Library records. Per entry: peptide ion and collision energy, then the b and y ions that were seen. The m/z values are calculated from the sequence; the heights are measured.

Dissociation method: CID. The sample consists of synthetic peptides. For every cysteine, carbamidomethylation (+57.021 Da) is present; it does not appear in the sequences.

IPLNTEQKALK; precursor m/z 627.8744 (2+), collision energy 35
- 211.144 <3> "b2"
- 260.197 <2> "y2"
- 294.197 <1> "y5++"
- 324.228 <2> "b3"
- 331.234 <2> "y3"
- 466.264 <4> "y8++"
- 498.280 <1> "b9++"
- 522.806 <7> "y9++"
- 554.822 <2> "b10++"
- 571.332 <100> "y10++"
- 587.388 <1> "y5"
- 716.430 <1> "y6"
- 924.515 <2> "b8"
- 931.521 <15> "y8"
- 995.552 <5> "b9"
- 1044.605 <10> "y9"
- 1108.636 <7> "b10"
- 1141.658 <3> "y10"

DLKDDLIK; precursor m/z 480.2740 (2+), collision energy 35
- 147.113 <4> "y1"
- 229.118 <20> "b2"
- 260.197 <2> "y2"
- 357.213 <7> "b3"
- 366.219 <40> "y6++"
- 373.281 <9> "y3"
- 422.761 <100> "y7++"
- 472.240 <38> "b4"
- 488.308 <3> "y4"
- 587.267 <9> "b5"
- 603.335 <21> "y5"
- 700.351 <6> "b6"
- 731.430 <37> "y6"
- 813.435 <9> "b7"

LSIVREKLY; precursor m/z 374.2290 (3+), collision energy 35
- 182.081 <2> "y1"
- 201.123 <12> "b2"
- 295.165 <2> "y2"
- 354.706 <2> "y5++"
- 404.240 <6> "y6++"
- 413.761 <3> "b7++"
- 460.782 <68> "y7++"
- 470.303 <5> "b8++"
- 504.298 <100> "y8++"

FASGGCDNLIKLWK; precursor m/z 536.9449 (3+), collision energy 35
- 219.113 <16> "b2"
- 306.145 <2> "b3"
- 333.192 <10> "y2"
- 400.773 <5> "y6++"
- 420.188 <1> "b5"
- 446.276 <9> "y3"
- 515.308 <3> "y8++"
- 574.371 <1> "y4"
- 582.279 <2> "b11++"
- 595.324 <2> "y9++"
- 623.834 <4> "y10++"
- 638.821 <3> "b12++"
- 652.345 <14> "y11++"
- 687.455 <13> "y5"
- 695.245 <4> "b7"
- 695.861 <100> "y12++"
- 731.861 <19> "b13++"
- 809.288 <2> "b8"
- 922.372 <1> "b9"

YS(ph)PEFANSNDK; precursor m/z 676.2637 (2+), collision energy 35
- 262.140 <3> "y2"
- 331.069 <31> "b2"
- 376.183 <3> "y3"
- 428.122 <4> "b3"
- 462.707 <7> "y8++"
- 463.215 <16> "y4"
- 511.233 <24> "y9++"
- 557.164 <15> "b4"
- 577.258 <61> "y5"
- 594.732 <7> "y10++"
- 648.295 <100> "y6"
- 704.233 <10> "b5"
- 775.270 <12> "b6"
- 795.363 <26> "y7"
- 889.313 <5> "b7"
- 924.406 <5> "y8"
- 976.345 <1> "b8"
- 1021.458 <59> "y9"
- 1090.388 <4> "b9"
- 1188.457 <2> "y10"
- 1205.415 <2> "b10"

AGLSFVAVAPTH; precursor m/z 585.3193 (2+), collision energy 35
- 242.150 <4> "b3"
- 257.124 <5> "y2"
- 298.164 <2> "y6++"
- 329.182 <5> "b4"
- 347.698 <2> "y7++"
- 354.177 <72> "y3"
- 421.232 <2> "y8++"
- 425.214 <100> "y4"
- 464.748 <9> "y9++"
- 476.250 <16> "b5"
- 521.290 <13> "y10++"
- 524.283 <54> "y5"
- 549.801 <9> "y11++"
- 575.319 <29> "b6"
- 595.320 <54> "y6"
- 646.356 <32> "b7"
- 694.388 <42> "y7"
- 745.424 <60> "b8"
- 816.461 <55> "b9"
- 841.457 <14> "y8"
- 928.489 <11> "y9"
- 1014.562 <1> "b11"